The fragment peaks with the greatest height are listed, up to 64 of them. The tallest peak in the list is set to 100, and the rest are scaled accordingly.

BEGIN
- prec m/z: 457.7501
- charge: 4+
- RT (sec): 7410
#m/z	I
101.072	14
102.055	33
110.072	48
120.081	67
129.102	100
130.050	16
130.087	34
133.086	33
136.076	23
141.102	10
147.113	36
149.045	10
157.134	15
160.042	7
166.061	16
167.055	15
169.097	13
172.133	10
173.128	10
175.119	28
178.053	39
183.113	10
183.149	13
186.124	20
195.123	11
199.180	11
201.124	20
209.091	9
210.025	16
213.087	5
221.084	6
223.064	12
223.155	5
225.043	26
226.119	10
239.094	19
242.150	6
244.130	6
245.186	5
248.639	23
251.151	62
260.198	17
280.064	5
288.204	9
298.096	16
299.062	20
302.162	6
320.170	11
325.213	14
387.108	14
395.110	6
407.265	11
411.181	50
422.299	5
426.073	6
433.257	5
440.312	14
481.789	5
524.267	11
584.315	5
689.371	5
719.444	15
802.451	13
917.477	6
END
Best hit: IHC[+57.0215]LENVDKALQFLK
Estimated confidence: almost certain
Mods: carbamidomethylation on C3 | Precursor error: +0.0 ppm | Intensity explained: 45% | Residues whose order the peaks leave open: I1-H2, E5-V7, D8-K9, A10-Q12
Peak assignments: [(101.072, "Q immonium"), (102.055, "E immonium"), (110.072, "H immonium"), (120.081, "F immonium"), (129.102, "y1-H2O"), (130.087, "y1-NH3"), (147.113, "y1"), (223.155, "a2"), (251.151, "b2"), (260.198, "y2"), (407.265, "y3"), (411.181, "b3"), (481.789, "y8²⁺"), (524.267, "b4"), (719.444, "y6")]

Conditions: The sample was prepared from Homo sapiens. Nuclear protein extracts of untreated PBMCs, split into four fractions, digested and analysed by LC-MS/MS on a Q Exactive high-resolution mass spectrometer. Conditions of this sample: material: peripheral blood mononuclear cells; treatment: untreated control; extract: nuclear proteins; method: Q Exactive LC-MS/MS. The digesting enzyme was trypsin. Fragmented by HCD.